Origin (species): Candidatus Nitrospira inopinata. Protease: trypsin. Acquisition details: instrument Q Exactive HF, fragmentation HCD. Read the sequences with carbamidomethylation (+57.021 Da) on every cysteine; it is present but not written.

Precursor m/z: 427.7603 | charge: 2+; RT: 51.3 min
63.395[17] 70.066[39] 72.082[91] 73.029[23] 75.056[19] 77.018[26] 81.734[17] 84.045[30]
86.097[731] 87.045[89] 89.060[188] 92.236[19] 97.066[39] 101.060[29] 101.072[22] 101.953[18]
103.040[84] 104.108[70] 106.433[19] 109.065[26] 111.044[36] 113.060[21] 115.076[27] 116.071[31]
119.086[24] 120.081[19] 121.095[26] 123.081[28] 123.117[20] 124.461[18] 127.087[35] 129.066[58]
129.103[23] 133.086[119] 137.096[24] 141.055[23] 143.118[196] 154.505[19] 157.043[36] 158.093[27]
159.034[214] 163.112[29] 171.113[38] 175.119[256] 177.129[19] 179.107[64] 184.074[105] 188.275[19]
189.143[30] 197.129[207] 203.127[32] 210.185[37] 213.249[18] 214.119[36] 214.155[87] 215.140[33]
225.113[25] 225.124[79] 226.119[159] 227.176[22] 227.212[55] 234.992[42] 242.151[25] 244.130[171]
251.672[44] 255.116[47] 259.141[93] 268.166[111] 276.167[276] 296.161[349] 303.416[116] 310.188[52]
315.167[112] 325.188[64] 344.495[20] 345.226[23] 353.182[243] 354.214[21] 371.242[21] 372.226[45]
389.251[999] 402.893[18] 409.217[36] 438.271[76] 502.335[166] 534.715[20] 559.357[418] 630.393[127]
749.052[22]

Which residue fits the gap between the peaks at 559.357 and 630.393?
A gap of 71.036 fits alanine (A), residue mass 71.037.

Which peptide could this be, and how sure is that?
(pyro)-QLAGILTR [secure, 99%]

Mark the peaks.
175.12	y(1)+
276.17	y(2)+
389.25	y(3)+
502.34	y(4)+
251.67	y(4)++
559.36	y(5)+
630.39	y(6)+
225.12	b(2)+
296.16	b(3)+
353.18	b(4)+
158.09	y(1)-NH3+
259.14	y(2)-NH3+
371.24	y(3)-H2O+
372.23	y(3)-NH3+
84.05	a(1)+
197.13	a(2)+
268.17	a(3)+
325.19	a(4)+
129.07	internal AG
143.12	internal GI-CO
171.11	internal GI
215.14	internal LT
227.18	internal IL
242.15	internal LAG
86.10	imm. L/I
101.07	imm. Q

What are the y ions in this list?
y1, y2, y3, y4, y5 and y6.

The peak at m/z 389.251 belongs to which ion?
Identity of m/z 389.251: y(3)+ - the last 3 residues (LTR), charge 1+.